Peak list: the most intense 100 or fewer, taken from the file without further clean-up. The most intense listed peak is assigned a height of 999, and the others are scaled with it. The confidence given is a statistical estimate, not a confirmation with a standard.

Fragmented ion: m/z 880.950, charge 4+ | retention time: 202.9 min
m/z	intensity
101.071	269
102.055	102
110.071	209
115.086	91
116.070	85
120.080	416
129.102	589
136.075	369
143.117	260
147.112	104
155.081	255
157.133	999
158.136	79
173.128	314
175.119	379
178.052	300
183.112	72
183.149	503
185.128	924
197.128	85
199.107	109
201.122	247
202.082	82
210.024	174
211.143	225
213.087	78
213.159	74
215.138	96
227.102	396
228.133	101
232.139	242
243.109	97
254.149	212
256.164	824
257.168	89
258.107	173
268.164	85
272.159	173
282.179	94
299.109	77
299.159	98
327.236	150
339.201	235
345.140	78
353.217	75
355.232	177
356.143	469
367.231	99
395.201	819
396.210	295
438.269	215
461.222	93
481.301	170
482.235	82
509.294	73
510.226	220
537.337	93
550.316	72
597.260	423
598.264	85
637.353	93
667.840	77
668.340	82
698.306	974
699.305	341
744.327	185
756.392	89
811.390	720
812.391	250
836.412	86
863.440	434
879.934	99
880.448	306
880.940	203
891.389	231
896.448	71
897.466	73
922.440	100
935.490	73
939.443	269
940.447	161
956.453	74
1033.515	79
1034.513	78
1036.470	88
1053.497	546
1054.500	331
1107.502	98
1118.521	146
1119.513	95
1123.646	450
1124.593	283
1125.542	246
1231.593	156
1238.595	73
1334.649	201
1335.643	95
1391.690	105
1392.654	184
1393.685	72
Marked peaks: y1 +R 175.119, y2 +G 232.139, y3 +Y 395.201, y4 +D 510.226, y5 +S 597.260, y6 +T 698.306, y7 +L 811.390, y8 +Q 939.443, y9 +N 1053.497, y12 +PLA 1334.649, y12++ 667.840, y13 +G 1391.690, b2 +AI 185.128, b3 +A 256.164, b4 +V 355.232, y8-H2O++ 461.222, y9-NH3 1036.470, y10-NH3 1107.502, b5-H2O 438.269, b6-H2O 537.337, a2 157.133, a4 327.236, GP internal 155.081, VT-CO internal 173.128, VT-H2O internal 183.112, PL-CO internal 183.149, LT-H2O internal 197.128, PE-CO internal 199.107, VT internal 201.122, SN internal 202.082, PL internal 211.143, LT internal 215.138, PE internal 227.102, VQ internal 228.133, NQ internal 243.109, AVT-H2O internal 254.149, QE internal 258.107, LGP internal 268.164, AVT internal 272.159, PLA internal 282.179, GPLA internal 339.201, PEE internal 356.143, Q immonium 101.071, E immonium 102.055, Y immonium 136.075, a2 iso1 158.136, b3 iso1 257.168, y5 iso1 598.264, y12++ iso1 668.340, y6 iso1 699.305, y7 iso1 812.391, y8 iso1 940.447, y9 iso1 1054.500, y12 iso1 1335.643
Putative peptide: AIAVTVQEMVTKSNTSPEELGPLANQLTSDYGR selected as M+1, very likely, 85%; alternatively another sequence or form, long shot, 15%
Mods: none | Explained intensity: 67% | Protein: Talin-1 (TLN1, Q9Y490) | Protein positions: 1863-1895 | Observed mass: 3519.771 Da (M+1 peak) | Order not fixed by the main ion series: A1-I2, T5-L20, P22-A24

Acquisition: Sample: Homo sapiens. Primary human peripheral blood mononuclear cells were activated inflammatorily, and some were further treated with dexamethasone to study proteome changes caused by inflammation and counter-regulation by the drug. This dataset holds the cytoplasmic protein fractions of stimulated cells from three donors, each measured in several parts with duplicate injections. Conditions of this sample: material: peripheral blood mononuclear cells; treatment: inflammatory stimulation; extract: cytoplasmic protein fraction; method: Q Exactive, shotgun LC-MS/MS. The protein sample was treated with trypsin for digestion. Ions fragmented via HCD.